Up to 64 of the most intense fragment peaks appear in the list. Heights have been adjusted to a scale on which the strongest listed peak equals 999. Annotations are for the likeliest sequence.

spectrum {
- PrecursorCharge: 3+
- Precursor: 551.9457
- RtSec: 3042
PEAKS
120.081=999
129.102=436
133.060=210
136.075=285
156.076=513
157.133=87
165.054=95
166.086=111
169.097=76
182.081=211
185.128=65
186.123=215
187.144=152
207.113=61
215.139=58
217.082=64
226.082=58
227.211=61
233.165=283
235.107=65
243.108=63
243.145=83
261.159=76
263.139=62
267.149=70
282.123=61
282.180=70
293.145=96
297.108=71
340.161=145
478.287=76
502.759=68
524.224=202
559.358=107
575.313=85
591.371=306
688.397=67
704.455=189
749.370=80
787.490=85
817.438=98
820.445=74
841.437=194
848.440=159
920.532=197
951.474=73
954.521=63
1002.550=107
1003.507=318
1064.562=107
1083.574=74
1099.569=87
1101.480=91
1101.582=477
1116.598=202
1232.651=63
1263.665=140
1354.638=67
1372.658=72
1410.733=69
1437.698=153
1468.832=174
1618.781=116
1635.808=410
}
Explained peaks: 133.06 -> y1 +N; 575.31 -> y5; 688.40 -> y6 +L; 817.44 -> y7 +E; 1002.55 -> y9 +GK; 1116.60 -> y10 +N; 1263.67 -> y11 +F; 1410.73 -> y12 +F; 1099.57 -> y10-NH3; 226.08 -> b2-H2O; 120.08 -> imm(F)
Candidate peptides:
1) QDFFNGKELNKSIN [almost certain, 99%]
PTMs: none
Formula: C73H112N20O24
Monoisotopic mass: 1652.8158 Da
Backbone bonds with an ion: 8 of 13
Precursor neutral mass: 1652.815 Da
Residues the ladder does not order: Q1-D2, G6-K7, N10-I13

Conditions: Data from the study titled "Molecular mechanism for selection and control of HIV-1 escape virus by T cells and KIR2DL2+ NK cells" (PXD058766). The study's record names Homo sapiens and Human immunodeficiency virus 1. Conditions of this sample: strain: CD4.221-C*12:02; material: B lymphoblastoid cells; treatment: HIV-1 NL4-3 infection; genotype: virus wild type; time: 3 days post infection; extract: HLA class I peptides (W6/32 immunoprecipitation); fraction: odd fraction pool. Take into account that no protease digestion was applied to these peptides. Instrument: Q Exactive HF.